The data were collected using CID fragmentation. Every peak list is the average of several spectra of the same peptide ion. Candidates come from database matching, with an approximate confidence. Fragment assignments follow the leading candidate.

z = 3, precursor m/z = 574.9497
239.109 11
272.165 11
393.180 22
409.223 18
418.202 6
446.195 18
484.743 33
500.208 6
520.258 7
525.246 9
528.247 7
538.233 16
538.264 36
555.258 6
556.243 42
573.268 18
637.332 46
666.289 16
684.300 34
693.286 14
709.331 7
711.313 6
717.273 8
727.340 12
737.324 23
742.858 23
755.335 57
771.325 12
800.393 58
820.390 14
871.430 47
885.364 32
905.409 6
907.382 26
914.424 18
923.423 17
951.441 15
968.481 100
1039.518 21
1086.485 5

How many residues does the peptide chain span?
Length: 15 residues.

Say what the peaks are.
y2	272.165
y3	409.223
y4	538.264
y5	637.332
y6	800.393
y7	871.430
y8	968.481
y8^2+	484.743
y9	1039.518
y9^2+	520.258
y13^2+	742.858
b2	239.109
b4	393.180
b5	556.243
b6	684.300
b7	755.335
b9	923.423
b10	1086.485
b5-18	538.233
b6-18	666.289
b7-18	737.324
b9-18	905.409
a5	528.247
a7	727.340
PGYQ internal	446.195

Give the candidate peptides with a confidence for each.
HTPGYQAPAYVEHPR
Probability correct: 0.99

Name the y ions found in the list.
y2, y3, y4, y5, y6, y7, y8, y9 and y13.

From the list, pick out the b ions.
b2, b4, b5, b6, b7, b9 and b10.

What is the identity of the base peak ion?
What appears at m/z 968.481 is y8, namely the last 8 residues (PAYVEHPR), charge 1+.

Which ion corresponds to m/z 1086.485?
m/z 1086.485 is labelled b10, which refers to the first 10 residues (HTPGYQAPAY), charge 1+.